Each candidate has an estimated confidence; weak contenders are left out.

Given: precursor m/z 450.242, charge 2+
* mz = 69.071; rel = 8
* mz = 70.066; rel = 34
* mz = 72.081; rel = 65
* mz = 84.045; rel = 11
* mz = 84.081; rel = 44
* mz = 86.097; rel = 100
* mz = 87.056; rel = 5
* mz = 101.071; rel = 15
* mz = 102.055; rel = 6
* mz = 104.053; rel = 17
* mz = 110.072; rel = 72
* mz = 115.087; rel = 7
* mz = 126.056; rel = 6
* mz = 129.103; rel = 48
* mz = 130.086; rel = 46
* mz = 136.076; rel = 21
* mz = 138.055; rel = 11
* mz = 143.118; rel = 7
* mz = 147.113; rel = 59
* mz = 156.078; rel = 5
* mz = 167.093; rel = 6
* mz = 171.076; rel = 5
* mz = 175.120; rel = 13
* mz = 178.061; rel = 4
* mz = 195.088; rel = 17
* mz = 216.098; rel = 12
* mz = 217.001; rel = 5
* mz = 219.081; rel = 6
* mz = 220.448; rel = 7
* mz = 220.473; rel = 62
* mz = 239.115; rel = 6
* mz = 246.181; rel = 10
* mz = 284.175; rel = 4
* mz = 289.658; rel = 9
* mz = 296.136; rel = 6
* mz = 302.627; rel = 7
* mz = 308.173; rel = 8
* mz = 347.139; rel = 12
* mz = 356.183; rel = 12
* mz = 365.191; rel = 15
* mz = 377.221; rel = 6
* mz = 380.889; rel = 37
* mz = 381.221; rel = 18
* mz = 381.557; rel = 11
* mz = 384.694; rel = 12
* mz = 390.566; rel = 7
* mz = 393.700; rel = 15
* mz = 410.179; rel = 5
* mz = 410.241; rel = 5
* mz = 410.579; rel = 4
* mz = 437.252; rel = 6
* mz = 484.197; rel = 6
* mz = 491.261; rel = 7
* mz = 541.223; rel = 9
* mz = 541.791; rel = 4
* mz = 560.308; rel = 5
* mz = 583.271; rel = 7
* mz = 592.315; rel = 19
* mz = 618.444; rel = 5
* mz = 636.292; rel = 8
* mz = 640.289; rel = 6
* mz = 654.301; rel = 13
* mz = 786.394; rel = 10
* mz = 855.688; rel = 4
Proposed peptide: IGHTNMVK
Probability: 99%
Elemental formula: C38H66N12O11S
Calculated mass: 898.4695 Da
Share of listed intensity explained: 64%
Bonds covered: 7 of 7
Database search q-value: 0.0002
Order not fixed by the main ion series: none
Assignments:
- immonium V, 72.08
- immonium K-NH3, 84.08
- immonium L/I, 86.10
- immonium N, 87.06
- immonium M, 104.05
- immonium H, 110.07
- y1-H2O, 129.10
- y1-NH3, 130.09
- a2, 143.12
- y1, 147.11
- internal GH-CO, 167.09
- internal GH, 195.09
- internal TN, 216.10
- internal HT, 239.12
- y2, 246.18
- internal GHT, 296.14
- b3, 308.17
- internal TNM, 347.14
- y6-H2O^2+, 356.18
- y6^2+, 365.19
- y3, 377.22
- y7-H2O^2+, 384.69
- y7^2+, 393.70
- internal GHTN, 410.18
- internal HTNM, 484.20
- y4, 491.26
- y5, 592.32
- b6-H2O, 636.29
- b6, 654.30
- y7, 786.39

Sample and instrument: Digestion: trypsin. MS/MS on Q Exactive HF, fragmentation by HCD.